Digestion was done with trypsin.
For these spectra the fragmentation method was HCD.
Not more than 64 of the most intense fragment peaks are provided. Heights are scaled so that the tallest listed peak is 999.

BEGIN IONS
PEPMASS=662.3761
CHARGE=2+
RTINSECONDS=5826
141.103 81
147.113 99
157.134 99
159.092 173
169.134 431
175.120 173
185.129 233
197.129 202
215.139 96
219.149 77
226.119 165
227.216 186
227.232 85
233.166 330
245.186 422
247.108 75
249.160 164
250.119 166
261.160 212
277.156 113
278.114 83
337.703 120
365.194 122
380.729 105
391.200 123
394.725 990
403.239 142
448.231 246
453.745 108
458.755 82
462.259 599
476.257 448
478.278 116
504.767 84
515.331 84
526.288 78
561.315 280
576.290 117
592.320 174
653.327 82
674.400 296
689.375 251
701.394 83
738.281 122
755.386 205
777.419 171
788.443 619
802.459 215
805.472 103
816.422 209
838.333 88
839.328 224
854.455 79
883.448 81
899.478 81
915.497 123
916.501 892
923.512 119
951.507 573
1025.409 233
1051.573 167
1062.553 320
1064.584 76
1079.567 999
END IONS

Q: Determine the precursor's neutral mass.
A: 1322.738 Da, found by subtracting 1.00728 from the m/z and multiplying the difference by 2.

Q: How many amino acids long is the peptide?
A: It has 13 residues.

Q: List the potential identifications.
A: GAPVGGHILNYLL (99%)

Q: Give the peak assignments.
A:
- 245.186: y(2)
- 226.119: b(3)
- 576.290: b(7)
- 689.375: b(8)
- 802.459: b(9)
- 916.501: b(10)
- 458.755: b(10)²⁺
- 1079.567: b(11)
- 899.478: b(10)-NH3
- 1051.573: a(11)
- 365.194: GGHI internal
- 391.200: LNY internal
- 448.231: PVGGH internal
- 478.278: HILN internal
- 561.315: PVGGHI internal

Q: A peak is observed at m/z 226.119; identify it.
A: Peak at m/z 226.119, assigned b(3): the first 3 residues (GAP), charge 1+.

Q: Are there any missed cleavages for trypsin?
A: Count: 0.

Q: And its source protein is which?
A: Unconventional myosin-Ic (myo1cb, A0A286Y9H2), residues 217 to 229.